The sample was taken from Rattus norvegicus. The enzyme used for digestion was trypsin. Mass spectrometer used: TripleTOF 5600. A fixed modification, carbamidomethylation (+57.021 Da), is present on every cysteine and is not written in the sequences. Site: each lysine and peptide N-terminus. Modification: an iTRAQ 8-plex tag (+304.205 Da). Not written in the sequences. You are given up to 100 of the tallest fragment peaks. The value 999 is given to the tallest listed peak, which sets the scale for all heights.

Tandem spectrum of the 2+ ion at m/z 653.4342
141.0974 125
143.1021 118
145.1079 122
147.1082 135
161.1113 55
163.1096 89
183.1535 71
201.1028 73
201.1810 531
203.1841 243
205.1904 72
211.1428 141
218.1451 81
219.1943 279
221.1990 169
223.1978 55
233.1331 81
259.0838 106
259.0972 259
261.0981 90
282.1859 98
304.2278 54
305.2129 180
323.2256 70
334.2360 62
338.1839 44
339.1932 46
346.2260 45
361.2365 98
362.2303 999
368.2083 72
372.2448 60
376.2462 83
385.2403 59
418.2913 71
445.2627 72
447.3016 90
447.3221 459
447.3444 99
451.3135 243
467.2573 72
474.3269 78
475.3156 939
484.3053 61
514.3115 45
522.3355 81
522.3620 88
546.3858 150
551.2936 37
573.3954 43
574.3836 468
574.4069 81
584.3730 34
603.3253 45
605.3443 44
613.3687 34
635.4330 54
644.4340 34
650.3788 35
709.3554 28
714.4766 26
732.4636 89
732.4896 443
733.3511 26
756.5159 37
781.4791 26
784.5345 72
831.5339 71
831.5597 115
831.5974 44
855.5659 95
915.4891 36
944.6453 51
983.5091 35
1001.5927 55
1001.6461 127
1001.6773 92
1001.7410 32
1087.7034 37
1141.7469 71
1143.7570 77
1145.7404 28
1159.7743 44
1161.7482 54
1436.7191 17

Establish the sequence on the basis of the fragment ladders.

Precursor m/z 653.4342 at 2+ works out to 1304.854 Da neutral mass.

In the y series, reading runs from the C-terminus and begins at water plus a proton (19.018):
y1 451.3135: +432.2957 = K(+304.21)
y2 522.3620: +71.0485 = A
y3 635.4330: +113.0710 = L/I
y4 732.4896: +97.0566 = P
y5 831.5597: +99.0701 = V
y6 944.6453: +113.0856 = L/I
MH+ exceeds the last y ion by 361.22, corresponding to G with the terminal +304.21

Reading the b ions from the N-terminus, with a proton (1.007) as the start:
b1 362.2303: +361.2230 = G with the terminal +304.21
b2 475.3156: +113.0853 = L/I
b3 574.3836: +99.0680 = V
b5 784.5345: +210.1509 = tentatively L/I + P, order unknown
b6 855.5659: +71.0314 = A
Beyond the last b ion, up to the whole peptide (MH+, less water): 432.28 = K(+304.21)

We match the spectrum to GIVPLAK, calculated mass 1304.864 Da. The masses do not tell L from I, so that choice is not read from the ladders.

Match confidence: 99%
Ion assignments: 362.2303 (b_1+); 475.3156 (b_2+); 574.3836 (b_3+); 447.3221 (a_2+); 732.4896 (y_4+); 451.3135 (y_1+); 305.2129 (intact tag); 546.3858 (a_3+); 211.1428 (int PL); 831.5597 (y_5+); 855.5659 (b_6+); 522.3620 (y_2+); 784.5345 (b_5+); 334.2360 (a_1+); 635.4330 (y_3+); 944.6453 (y_6+); 644.4340 (precursor-H2O++); 714.4766 (y_4-H2O+)